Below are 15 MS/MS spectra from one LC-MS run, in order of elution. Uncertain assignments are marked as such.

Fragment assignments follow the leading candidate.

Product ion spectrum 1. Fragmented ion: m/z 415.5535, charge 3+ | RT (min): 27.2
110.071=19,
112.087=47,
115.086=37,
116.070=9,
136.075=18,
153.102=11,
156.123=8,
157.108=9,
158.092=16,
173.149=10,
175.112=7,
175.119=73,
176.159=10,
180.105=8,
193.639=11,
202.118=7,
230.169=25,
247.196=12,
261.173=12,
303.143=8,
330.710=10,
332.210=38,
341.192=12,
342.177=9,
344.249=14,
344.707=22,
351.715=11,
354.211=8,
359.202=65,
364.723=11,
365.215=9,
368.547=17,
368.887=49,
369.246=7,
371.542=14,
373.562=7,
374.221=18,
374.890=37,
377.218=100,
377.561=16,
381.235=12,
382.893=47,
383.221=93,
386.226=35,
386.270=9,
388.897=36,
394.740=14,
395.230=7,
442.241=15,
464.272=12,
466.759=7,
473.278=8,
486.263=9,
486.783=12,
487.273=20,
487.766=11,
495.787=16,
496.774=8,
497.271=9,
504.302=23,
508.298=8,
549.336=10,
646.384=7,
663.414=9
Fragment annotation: 175.119 y_1+; 359.202 y_3+; 180.105 y_3++; 386.270 b_1+; 193.639 b_1++; 549.336 b_2+; 157.108 y_1-H2O+; 158.092 y_1-NH3+; 341.192 y_3-H2O+; 342.177 y_3-NH3+; 442.241 y_4-H3PO4+; 344.707 b_3-NH3++; 394.740 b_4-H3PO4++; 486.783 b_6-H3PO4++; 382.893 precursor-H3PO4+++; 112.087 immonium R-NH3; 136.075 immonium Y; 230.169 tag ion
Leading candidate: (tmt)-RYRT(ph)PSR, 0.95

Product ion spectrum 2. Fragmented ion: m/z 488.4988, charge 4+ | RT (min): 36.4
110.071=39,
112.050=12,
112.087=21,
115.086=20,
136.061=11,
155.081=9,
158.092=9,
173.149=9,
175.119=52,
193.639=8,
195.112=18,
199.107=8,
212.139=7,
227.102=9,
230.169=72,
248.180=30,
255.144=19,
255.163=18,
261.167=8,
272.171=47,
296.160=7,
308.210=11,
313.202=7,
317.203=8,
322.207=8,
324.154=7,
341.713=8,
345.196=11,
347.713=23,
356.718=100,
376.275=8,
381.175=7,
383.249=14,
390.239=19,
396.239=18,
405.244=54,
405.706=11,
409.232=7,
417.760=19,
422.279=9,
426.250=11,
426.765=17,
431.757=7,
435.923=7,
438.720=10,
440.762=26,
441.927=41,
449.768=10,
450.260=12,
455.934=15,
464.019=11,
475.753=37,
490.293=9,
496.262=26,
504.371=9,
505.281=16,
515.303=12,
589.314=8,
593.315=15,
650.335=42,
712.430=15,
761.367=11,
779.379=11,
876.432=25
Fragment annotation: 175.119 y_1+; 272.171 y_2+; 409.232 y_3+; 496.262 y_4+; 593.315 y_5+; 650.335 y_6+; 779.379 y_7+; 876.432 y_8+; 438.720 y_8++; 193.639 b_1++; 322.207 b_4++; 405.706 b_5++; 158.092 y_1-NH3+; 255.144 y_2-NH3+; 761.367 y_7-H2O+; 313.202 b_4-H2O++; 712.430 b_5-H3PO4+; 356.718 b_5-H3PO4++; 405.244 b_6-H3PO4++; 440.762 b_7-H3PO4++; 155.081 int(GP); 195.112 int(PP); 199.107 int(PE-CO); 227.102 int(PE); 324.154 int(PPE); 381.175 int(PPEG); 110.071 immonium H; 112.087 immonium R-NH3; 230.169 tag ion
Leading candidate: (tmt)-RVASS(ph)PAPPEGPSHPR, 0.75; (tmt)-RVAS(ph)SPAPPEGPSHPR, 0.20
Positional isomers that this scan does not fully resolve.

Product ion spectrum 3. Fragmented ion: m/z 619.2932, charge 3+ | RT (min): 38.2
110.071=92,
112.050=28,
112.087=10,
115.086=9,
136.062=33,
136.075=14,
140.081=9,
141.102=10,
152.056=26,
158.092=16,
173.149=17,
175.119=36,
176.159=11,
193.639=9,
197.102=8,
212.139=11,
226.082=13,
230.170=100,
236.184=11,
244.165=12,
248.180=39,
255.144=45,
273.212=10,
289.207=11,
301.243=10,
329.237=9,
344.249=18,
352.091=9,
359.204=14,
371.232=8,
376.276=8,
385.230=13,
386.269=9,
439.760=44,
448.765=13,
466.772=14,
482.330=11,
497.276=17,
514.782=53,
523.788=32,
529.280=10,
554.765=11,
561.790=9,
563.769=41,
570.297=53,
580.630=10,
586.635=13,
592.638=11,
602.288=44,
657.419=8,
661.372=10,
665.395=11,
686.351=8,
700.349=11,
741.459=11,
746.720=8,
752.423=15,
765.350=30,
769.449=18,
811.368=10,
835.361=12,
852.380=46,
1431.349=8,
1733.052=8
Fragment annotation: 175.119 y_1+; 359.204 y_3+; 602.288 y_6+; 765.350 y_7+; 852.380 y_8+; 386.269 b_1+; 193.639 b_1++; 158.092 y_1-NH3+; 255.144 y_2-NH3+; 835.361 y_8-NH3+; 482.330 b_2-NH3+; 769.449 b_6-H3PO4+; 385.230 b_6-H3PO4++; 497.276 b_8-H3PO4++; 700.349 b_12-H3PO4++; 586.635 precursor-H3PO4+++; 110.071 immonium H; 112.087 immonium R-NH3; 136.075 immonium Y; 230.170 tag ion
Leading candidate: (tmt)-RLSGGS(ph)HSYGGESPR, 0.60; (tmt)-RLS(ph)GGSHSYGGESPR, 0.40
Positional isomers that this scan does not fully resolve.

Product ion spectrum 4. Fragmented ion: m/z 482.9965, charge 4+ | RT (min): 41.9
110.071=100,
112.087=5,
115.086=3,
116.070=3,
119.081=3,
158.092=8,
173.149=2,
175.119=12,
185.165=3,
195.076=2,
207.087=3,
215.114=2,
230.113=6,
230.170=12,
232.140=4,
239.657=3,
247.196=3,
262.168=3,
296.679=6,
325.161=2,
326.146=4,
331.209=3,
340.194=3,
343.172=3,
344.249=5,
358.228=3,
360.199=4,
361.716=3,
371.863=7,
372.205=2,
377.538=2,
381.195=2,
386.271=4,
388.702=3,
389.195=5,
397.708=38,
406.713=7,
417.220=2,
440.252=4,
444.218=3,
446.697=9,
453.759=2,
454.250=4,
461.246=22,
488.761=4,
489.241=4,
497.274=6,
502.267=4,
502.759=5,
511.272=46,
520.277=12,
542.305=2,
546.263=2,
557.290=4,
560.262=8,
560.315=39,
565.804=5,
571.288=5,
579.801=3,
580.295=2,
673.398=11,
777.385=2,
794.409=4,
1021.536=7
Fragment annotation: 175.119 y_1+; 232.140 y_2+; 360.199 y_3+; 461.246 y_4+; 560.315 y_5+; 673.398 y_6+; 386.271 b_1+; 262.168 b_2++; 446.697 b_5++; 560.262 b_7++; 158.092 y_1-NH3+; 215.114 y_2-NH3+; 343.172 y_3-NH3+; 444.218 y_4-NH3+; 542.305 y_5-H2O+; 296.679 b_3-H3PO4++; 340.194 b_4-H3PO4++; 794.409 b_5-H3PO4+; 397.708 b_5-H3PO4++; 454.250 b_6-H3PO4++; 1021.536 b_7-H3PO4+; 511.272 b_7-H3PO4++; 579.801 b_8-H3PO4++; 230.113 int(TQ); 110.071 immonium H; 112.087 immonium R-NH3; 230.170 tag ion
Leading candidate: (tmt)-RHS(ph)SDINHLVTQGR, 0.90; (tmt)-RHSS(ph)DINHLVTQGR, 0.10
Positional isomers that this scan does not fully resolve.

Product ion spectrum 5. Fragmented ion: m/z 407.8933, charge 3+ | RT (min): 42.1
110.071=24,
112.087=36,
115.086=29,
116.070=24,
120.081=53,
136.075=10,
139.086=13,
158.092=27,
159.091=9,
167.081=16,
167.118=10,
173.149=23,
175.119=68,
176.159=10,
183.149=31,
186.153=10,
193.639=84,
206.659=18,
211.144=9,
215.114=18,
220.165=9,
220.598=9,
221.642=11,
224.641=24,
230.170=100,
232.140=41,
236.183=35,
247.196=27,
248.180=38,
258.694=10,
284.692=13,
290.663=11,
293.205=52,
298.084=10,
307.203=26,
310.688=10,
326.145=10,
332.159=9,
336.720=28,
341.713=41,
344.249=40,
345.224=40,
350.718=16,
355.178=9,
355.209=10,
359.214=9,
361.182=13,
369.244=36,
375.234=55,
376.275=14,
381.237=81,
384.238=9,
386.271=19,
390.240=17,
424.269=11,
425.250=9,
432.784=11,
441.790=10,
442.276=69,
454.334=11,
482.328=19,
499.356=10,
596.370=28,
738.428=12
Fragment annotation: 175.119 y_1+; 232.140 y_2+; 345.224 y_3+; 442.276 y_4+; 221.642 y_4++; 386.271 b_1+; 193.639 b_1++; 499.356 b_2+; 307.203 b_3++; 158.092 y_1-NH3+; 215.114 y_2-NH3+; 424.269 y_4-H2O+; 425.250 y_4-NH3+; 738.428 y_7-H3PO4+; 482.328 b_2-NH3+; 596.370 b_3-NH3+; 341.713 b_4-H3PO4++; 390.240 b_5-H3PO4++; 375.234 precursor-H3PO4+++; 112.087 immonium R-NH3; 230.170 tag ion
Leading candidate: (tmt)-RLNS(ph)PIGR, 0.99

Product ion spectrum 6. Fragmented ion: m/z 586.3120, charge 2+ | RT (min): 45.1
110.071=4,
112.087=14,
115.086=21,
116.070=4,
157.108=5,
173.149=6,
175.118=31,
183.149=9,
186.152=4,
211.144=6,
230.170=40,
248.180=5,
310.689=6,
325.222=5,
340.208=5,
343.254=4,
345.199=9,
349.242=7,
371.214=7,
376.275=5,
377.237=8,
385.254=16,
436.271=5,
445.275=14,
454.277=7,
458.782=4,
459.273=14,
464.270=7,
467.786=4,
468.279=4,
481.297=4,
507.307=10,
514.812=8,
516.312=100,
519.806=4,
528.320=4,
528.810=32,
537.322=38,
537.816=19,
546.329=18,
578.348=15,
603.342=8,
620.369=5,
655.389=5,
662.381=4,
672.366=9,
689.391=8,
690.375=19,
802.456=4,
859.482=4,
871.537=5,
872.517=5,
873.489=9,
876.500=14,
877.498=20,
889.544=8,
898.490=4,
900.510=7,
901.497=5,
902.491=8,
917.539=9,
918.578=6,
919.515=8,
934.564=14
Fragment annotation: 175.118 y_1+; 385.254 y_3+; 377.237 b_1+; 464.270 b_2+; 620.369 b_3+; 157.108 y_1-H2O+; 454.277 y_4-H3PO4+; 603.342 b_3-NH3+; 689.391 b_4-H3PO4+; 345.199 b_4-H3PO4++; 349.242 a_1+; 436.271 a_2+; 537.322 precursor-H3PO4++; 112.087 immonium R-NH3; 230.170 tag ion
Leading candidate: (tmt)-FSRS(ph)PIR, 0.98

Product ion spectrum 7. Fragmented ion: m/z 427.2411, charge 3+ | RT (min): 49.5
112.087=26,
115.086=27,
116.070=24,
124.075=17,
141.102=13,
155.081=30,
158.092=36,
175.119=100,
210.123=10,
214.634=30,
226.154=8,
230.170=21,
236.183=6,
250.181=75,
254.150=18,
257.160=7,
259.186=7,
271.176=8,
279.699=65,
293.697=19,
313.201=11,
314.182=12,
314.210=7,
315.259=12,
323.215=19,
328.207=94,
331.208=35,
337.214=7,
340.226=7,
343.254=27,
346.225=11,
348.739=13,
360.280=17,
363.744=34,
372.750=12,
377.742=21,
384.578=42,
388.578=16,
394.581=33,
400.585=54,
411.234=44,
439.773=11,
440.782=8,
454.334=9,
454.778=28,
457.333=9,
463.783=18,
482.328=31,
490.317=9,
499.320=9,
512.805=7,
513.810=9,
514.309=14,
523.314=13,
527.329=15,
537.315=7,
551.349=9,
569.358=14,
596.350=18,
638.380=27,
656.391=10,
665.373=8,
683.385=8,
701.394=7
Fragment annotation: 175.119 y_1+; 331.208 y_3+; 214.634 y_4++; 527.329 y_5+; 343.254 b_1+; 250.181 b_2++; 293.697 b_3++; 158.092 y_1-NH3+; 257.160 y_2-NH3+; 314.182 y_3-NH3+; 411.234 y_4-NH3+; 596.350 y_6-H3PO4+; 683.385 y_7-H3PO4+; 482.328 b_2-NH3+; 569.358 b_3-NH3+; 328.207 b_4-H3PO4++; 377.742 b_5-H3PO4++; 454.778 b_7-H3PO4++; 315.259 a_1+; 394.581 precursor-H3PO4+++; 155.081 int(PG); 254.150 int(VPG); 112.087 immonium R-NH3; 230.170 tag ion
Leading candidate: (tmt)-LRSS(ph)VPGVR, 0.95

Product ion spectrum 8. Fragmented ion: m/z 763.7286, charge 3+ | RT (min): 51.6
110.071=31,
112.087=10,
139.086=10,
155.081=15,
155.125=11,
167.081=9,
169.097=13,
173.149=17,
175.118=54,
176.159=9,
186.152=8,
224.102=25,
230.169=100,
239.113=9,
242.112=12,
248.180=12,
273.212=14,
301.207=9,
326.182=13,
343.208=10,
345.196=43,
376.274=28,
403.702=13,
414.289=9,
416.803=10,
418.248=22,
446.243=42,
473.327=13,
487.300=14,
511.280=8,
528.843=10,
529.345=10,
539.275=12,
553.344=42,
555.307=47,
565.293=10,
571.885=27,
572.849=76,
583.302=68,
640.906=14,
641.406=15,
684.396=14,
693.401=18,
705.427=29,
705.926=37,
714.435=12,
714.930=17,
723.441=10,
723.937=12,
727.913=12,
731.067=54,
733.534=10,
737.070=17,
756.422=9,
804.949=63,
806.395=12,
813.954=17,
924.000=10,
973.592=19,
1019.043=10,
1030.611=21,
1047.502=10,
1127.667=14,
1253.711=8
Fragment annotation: 175.118 y_1+; 343.208 y_3+; 553.344 y_5+; 572.849 y_11++; 693.401 y_14++; 345.196 b_1+; 446.243 b_2+; 583.302 b_3+; 326.182 y_3-NH3+; 973.592 y_9-NH3+; 487.300 y_9-NH3++; 1030.611 y_10-NH3+; 1127.667 y_11-NH3+; 684.396 y_14-H2O++; 727.913 y_15-H3PO4++; 756.422 y_16-H3PO4++; 804.949 y_17-H3PO4++; 924.000 y_19-H3PO4++; 565.293 b_3-H2O+; 806.395 b_6-H3PO4+; 403.702 b_6-H3PO4++; 1047.502 b_9-H3PO4+; 418.248 a_2+; 555.307 a_3+; 731.067 precursor-H3PO4+++; 155.081 int(PG); 169.097 int(PA); 224.102 int(PGS-H2O); 239.113 int(TH); 242.112 int(PGS); 110.071 immonium H; 112.087 immonium R-NH3; 230.169 tag ion
Leading candidate: (tmt)-DTHPGS(ph)PGSPGPALRPLPAR, 0.90; (tmt)-DTHPGSPGS(ph)PGPALRPLPAR, 0.05
Positional isomers that this scan does not fully resolve.

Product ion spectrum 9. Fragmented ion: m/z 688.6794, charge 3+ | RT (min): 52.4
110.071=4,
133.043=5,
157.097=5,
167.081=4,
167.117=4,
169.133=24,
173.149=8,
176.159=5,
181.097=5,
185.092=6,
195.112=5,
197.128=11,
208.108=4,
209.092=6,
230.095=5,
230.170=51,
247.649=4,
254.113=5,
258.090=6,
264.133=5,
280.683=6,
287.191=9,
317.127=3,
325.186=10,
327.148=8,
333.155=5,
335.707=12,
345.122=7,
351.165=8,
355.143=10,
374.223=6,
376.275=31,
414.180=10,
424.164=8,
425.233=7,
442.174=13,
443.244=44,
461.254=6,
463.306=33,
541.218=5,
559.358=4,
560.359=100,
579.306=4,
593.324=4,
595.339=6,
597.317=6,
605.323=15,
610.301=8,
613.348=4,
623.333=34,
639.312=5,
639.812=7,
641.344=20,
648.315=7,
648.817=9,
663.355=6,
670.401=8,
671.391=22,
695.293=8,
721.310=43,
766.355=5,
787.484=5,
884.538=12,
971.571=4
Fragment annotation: 376.275 y_1+; 463.306 y_2+; 560.359 y_3+; 280.683 y_3++; 787.484 y_5+; 884.538 y_6+; 971.571 y_7+; 663.355 y_10++; 287.191 b_1+; 374.223 b_2+; 541.218 b_3+; 670.401 y_4-H2O+; 671.391 y_4-NH3+; 335.707 y_4-H2O++; 443.244 b_3-H3PO4+; 641.344 b_5-H3PO4+; 721.310 b_5-H2O+; 157.097 int(SP-CO); 167.081 int(SP-H2O); 167.117 int(PP-CO); 169.133 int(PV-CO); 185.092 int(SP); 195.112 int(PP); 197.128 int(PV); 230.095 int(PC(cam)-CO); 258.090 int(PC(cam)); 325.186 int(PVQ); 345.122 int(PC(cam)S); 355.143 int(PPC(cam)); 442.174 int(PPC(cam)S); 133.043 immonium C(cam); 230.170 tag ion
Leading candidate: (tmt)-GSS(ph)PTPPC(cam)SPVQPSK(tmt), 0.85; (tmt)-GSSPT(ph)PPC(cam)SPVQPSK(tmt), 0.10
Positional isomers that this scan does not fully resolve.

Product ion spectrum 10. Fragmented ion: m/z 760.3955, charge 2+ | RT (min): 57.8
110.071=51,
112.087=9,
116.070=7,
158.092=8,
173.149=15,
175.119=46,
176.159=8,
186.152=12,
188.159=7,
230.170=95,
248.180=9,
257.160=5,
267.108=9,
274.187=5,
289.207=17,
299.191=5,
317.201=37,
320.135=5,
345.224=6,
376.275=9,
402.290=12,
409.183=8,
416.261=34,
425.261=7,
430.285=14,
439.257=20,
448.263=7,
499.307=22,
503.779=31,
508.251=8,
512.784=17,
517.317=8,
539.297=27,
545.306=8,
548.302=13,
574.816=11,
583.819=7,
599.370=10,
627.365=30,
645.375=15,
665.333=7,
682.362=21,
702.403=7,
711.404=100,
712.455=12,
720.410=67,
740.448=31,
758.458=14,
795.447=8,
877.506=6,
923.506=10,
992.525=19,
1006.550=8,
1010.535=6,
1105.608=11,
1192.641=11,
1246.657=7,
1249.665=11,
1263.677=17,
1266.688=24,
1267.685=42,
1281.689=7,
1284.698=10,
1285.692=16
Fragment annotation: 175.119 y_1+; 274.187 y_2+; 345.224 y_3+; 416.261 y_4+; 545.306 y_5+; 682.362 y_6+; 795.447 y_7+; 923.506 y_8+; 317.201 b_1+; 430.285 b_2+; 158.092 y_1-NH3+; 257.160 y_2-NH3+; 665.333 y_6-NH3+; 992.525 y_9-H3PO4+; 1105.608 y_10-H3PO4+; 499.307 b_3-H3PO4+; 627.365 b_4-H3PO4+; 740.448 b_5-H3PO4+; 877.506 b_6-H3PO4+; 439.257 b_6-H3PO4++; 1006.550 b_7-H3PO4+; 503.779 b_7-H3PO4++; 539.297 b_8-H3PO4++; 574.816 b_9-H3PO4++; 289.207 a_1+; 402.290 a_2+; 711.404 precursor-H3PO4++; 267.108 int(HE); 409.183 int(HEAA); 508.251 int(QIHE); 110.071 immonium H; 112.087 immonium R-NH3; 230.170 tag ion
Leading candidate: (tmt)-SLS(ph)QIHEAAVR, 0.99

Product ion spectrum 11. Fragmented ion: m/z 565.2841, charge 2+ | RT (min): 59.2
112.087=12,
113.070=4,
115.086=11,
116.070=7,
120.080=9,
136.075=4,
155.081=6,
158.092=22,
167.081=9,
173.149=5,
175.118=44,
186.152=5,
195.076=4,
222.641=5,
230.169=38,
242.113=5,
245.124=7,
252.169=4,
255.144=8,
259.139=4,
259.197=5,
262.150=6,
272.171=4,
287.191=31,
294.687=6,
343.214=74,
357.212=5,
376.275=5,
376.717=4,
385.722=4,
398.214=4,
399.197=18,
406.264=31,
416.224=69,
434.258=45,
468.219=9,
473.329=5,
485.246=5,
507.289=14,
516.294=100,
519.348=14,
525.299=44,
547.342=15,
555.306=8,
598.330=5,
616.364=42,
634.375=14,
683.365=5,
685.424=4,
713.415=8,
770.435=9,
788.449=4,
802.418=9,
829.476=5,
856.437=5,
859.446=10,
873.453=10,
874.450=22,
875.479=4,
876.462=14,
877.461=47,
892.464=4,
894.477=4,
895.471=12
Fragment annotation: 175.118 y_1+; 262.150 y_2+; 416.224 y_4+; 287.191 b_1+; 434.258 b_2+; 547.342 b_3+; 158.092 y_1-NH3+; 245.124 y_2-NH3+; 398.214 y_4-H2O+; 399.197 y_4-NH3+; 485.246 y_5-H3PO4+; 598.330 y_6-H3PO4+; 616.364 b_4-H3PO4+; 713.415 b_5-H3PO4+; 770.435 b_6-H3PO4+; 259.197 a_1+; 406.264 a_2+; 519.348 a_3+; 516.294 precursor-H3PO4++; 155.081 int(PG); 242.113 int(PGS); 112.087 immonium R-NH3; 120.080 immonium F; 230.169 tag ion
Leading candidate: (tmt)-GFLS(ph)PGSR, 0.99

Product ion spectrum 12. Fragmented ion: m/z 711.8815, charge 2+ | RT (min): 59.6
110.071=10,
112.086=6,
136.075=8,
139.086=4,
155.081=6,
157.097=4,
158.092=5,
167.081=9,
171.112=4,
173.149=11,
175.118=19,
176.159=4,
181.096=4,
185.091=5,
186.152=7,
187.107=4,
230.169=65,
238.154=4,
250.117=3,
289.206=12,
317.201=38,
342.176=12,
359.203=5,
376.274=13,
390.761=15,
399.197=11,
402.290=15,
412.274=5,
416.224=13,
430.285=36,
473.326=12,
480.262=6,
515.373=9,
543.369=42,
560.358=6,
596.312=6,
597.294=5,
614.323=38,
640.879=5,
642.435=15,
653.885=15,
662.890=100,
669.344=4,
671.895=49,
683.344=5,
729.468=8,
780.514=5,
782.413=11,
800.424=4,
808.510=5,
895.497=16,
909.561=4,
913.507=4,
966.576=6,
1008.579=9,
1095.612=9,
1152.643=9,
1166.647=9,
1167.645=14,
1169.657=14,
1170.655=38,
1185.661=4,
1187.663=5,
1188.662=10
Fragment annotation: 175.118 y_1+; 359.203 y_3+; 416.224 y_4+; 614.323 y_6+; 317.201 b_1+; 430.285 b_2+; 543.369 b_3+; 642.435 b_4+; 158.092 y_1-NH3+; 342.176 y_3-NH3+; 399.197 y_4-NH3+; 596.312 y_6-H2O+; 597.294 y_6-NH3+; 683.344 y_7-H3PO4+; 782.413 y_8-H3PO4+; 895.497 y_9-H3PO4+; 1008.579 y_10-H3PO4+; 412.274 b_2-H2O+; 808.510 b_6-H3PO4+; 909.561 b_7-H3PO4+; 966.576 b_8-H3PO4+; 289.206 a_1+; 402.290 a_2+; 515.373 a_3+; 662.890 precursor-H3PO4++; 155.081 int(GP); 157.097 int(PS-CO); 167.081 int(PS-H2O); 185.091 int(PS); 112.086 immonium R-NH3; 230.169 tag ion
Leading candidate: (tmt)-SILVS(ph)PTGPSR, 0.98

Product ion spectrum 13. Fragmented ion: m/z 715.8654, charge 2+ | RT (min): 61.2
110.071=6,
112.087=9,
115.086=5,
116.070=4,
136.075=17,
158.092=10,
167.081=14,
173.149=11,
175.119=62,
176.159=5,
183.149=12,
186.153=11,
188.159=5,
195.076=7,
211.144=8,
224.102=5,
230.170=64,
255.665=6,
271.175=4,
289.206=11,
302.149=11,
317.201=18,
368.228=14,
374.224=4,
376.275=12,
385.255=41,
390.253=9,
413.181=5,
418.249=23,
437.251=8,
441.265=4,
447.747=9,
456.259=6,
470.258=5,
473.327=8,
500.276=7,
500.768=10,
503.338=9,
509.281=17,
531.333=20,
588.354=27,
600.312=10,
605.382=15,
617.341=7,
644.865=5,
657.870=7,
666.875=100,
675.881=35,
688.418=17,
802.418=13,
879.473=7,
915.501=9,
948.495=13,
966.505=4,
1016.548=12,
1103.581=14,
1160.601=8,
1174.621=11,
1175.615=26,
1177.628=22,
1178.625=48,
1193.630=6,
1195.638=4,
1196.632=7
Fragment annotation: 175.119 y_1+; 385.255 y_3+; 317.201 b_1+; 418.249 b_2+; 531.333 b_3+; 588.354 b_4+; 879.473 b_6+; 158.092 y_1-NH3+; 271.175 y_2-NH3+; 368.228 y_3-NH3+; 617.341 y_5-H3PO4+; 413.181 y_6-H2O++; 802.418 y_7-H3PO4+; 915.501 y_8-H3PO4+; 1016.548 y_9-H3PO4+; 948.495 b_7-H3PO4+; 289.206 a_1+; 390.253 a_2+; 503.338 a_3+; 666.875 precursor-H3PO4++; 183.149 int(PL-CO); 211.144 int(PL); 112.087 immonium R-NH3; 136.075 immonium Y; 230.170 tag ion
Leading candidate: (tmt)-STLGQYS(ph)PLR, 0.99

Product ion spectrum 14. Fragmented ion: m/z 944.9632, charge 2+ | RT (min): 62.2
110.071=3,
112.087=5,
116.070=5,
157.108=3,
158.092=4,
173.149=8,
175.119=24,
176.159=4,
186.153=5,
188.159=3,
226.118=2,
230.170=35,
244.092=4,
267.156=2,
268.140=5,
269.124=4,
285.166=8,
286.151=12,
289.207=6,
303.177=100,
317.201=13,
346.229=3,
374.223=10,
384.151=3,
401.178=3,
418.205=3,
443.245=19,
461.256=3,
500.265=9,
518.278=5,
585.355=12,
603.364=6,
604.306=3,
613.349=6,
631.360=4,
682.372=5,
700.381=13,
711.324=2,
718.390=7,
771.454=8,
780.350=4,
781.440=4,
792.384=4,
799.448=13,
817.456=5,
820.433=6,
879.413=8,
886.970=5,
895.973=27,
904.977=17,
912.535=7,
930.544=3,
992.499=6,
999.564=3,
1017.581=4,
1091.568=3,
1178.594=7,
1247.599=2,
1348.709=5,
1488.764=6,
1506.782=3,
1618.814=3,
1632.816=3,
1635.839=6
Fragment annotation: 175.119 y_1+; 303.177 y_2+; 418.205 y_3+; 604.306 y_5+; 792.384 y_7+; 879.413 y_8+; 992.499 y_9+; 1091.568 y_10+; 1178.594 y_11+; 1348.709 y_13+; 317.201 b_1+; 374.223 b_2+; 711.324 b_5+; 157.108 y_1-H2O+; 158.092 y_1-NH3+; 285.166 y_2-H2O+; 286.151 y_2-NH3+; 401.178 y_3-NH3+; 443.245 b_3-H3PO4+; 500.265 b_4-H3PO4+; 613.349 b_5-H3PO4+; 700.381 b_6-H3PO4+; 780.350 b_6-H2O+; 799.448 b_7-H3PO4+; 912.535 b_8-H3PO4+; 999.564 b_9-H3PO4+; 1488.764 b_14-H3PO4+; 289.207 a_1+; 346.229 a_2+; 895.973 precursor-H3PO4++; 244.092 int(DQ); 112.087 immonium R-NH3; 230.170 tag ion
Leading candidate: (tmt)-SGS(ph)GISVISSTSVDQR, 0.95

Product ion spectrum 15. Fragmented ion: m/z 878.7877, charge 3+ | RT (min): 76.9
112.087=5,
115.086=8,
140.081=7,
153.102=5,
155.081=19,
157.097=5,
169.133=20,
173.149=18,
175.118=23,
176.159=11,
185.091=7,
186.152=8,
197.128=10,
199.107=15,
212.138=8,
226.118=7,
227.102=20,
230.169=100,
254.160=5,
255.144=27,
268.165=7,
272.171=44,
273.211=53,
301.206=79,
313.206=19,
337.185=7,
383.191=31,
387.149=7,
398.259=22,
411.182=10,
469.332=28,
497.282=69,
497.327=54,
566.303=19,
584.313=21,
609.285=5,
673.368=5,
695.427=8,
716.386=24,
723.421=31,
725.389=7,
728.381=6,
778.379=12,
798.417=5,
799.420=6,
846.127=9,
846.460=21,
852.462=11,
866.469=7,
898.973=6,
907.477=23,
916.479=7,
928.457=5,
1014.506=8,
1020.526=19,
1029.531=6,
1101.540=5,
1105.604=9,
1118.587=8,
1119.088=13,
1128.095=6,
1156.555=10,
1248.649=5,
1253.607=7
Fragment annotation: 175.118 y_1+; 272.171 y_2+; 497.282 y_4+; 301.206 b_1+; 398.259 b_2+; 497.327 b_3+; 723.421 b_5+; 1105.604 b_9+; 254.160 y_2-H2O+; 255.144 y_2-NH3+; 566.303 y_5-H3PO4+; 778.379 y_7-H3PO4+; 716.386 y_13-H3PO4++; 907.477 y_17-H3PO4++; 1020.526 y_19-H3PO4++; 273.211 a_1+; 469.332 a_3+; 695.427 a_5+; 846.127 precursor-H3PO4+++; 155.081 int(PG); 157.097 int(SP-CO); 169.133 int(PV-CO); 185.091 int(SP); 197.128 int(PV); 199.107 int(PE-CO); 226.118 int(PQ); 227.102 int(PE); 268.165 int(PGL); 383.191 int(PGLD); 609.285 int(PEPGLD); 112.087 immonium R-NH3; 230.169 tag ion; 846.460 precursor-H3PO4+++ isotope
Leading candidate: (tmt)-APVPEPGLDLSLSPRPDS(ph)PQPR, 0.90; (tmt)-APVPEPGLDLSLS(ph)PRPDSPQPR, 0.05
Positional isomers that this scan does not fully resolve.

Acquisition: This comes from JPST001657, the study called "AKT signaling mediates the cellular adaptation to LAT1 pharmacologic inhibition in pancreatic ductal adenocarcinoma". Sample origin: Homo sapiens. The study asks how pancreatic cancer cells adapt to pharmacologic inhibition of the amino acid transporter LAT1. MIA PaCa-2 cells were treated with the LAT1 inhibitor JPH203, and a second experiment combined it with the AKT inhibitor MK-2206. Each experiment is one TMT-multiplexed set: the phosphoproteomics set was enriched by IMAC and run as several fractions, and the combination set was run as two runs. Cell lysates digested, labelled with tandem mass tags, phosphopeptides enriched by immobilized metal affinity chromatography (stepwise elution fractions); LC-MS/MS on a Q Exactive with MS2-based TMT quantitation. The proteins were cleaved with trypsin. What were the spectra measured on? Q Exactive.